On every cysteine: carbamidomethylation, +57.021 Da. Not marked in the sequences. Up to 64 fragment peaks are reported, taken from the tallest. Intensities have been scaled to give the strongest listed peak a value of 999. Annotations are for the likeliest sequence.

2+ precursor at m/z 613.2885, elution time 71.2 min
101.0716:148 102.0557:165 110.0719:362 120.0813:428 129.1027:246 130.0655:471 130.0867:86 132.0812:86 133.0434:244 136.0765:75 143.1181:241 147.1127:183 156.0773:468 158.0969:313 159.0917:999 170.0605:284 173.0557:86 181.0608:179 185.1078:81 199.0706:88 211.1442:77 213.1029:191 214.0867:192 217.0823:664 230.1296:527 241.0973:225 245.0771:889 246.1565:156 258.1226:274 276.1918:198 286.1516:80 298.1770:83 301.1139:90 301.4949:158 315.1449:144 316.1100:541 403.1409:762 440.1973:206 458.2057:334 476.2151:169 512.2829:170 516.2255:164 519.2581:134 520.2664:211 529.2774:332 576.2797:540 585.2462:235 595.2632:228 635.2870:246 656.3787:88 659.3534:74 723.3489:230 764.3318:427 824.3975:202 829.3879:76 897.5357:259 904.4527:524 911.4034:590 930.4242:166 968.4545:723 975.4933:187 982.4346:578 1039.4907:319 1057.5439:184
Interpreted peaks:
101.0716	imm(Q)
120.0813	imm(F)
129.1027	y1-H2O+
130.0867	y1-NH3+
147.1127	y1+
159.0917	imm(W)
230.1296	a2+
258.1226	b2+
315.1449	b3+
476.2151	y9-NH3++
512.2829	y5-CH4SO+
519.2581	y4+
576.2797	y5+
659.3534	y6-CH4SO+
723.3489	y6+
824.3975	y7+
904.4527	y9-CH4SO+
968.4545	y9+
975.4933	y10-CH4SO+
1039.4907	y10+
Best hit: WAGSTFGPM[Oxidation]QK (almost certain)
PTMs: oxidation on M9 | Theoretical neutral mass: 1224.5597 Da | Precursor mass error: +2.2 ppm | Share of listed intensity explained: 35% | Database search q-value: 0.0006 | Observed mass: 1224.562 Da

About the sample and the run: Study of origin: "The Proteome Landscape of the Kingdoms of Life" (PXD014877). The peptides come from proteins digested with trypsin. Fragmentation: HCD; instrument: Q Exactive.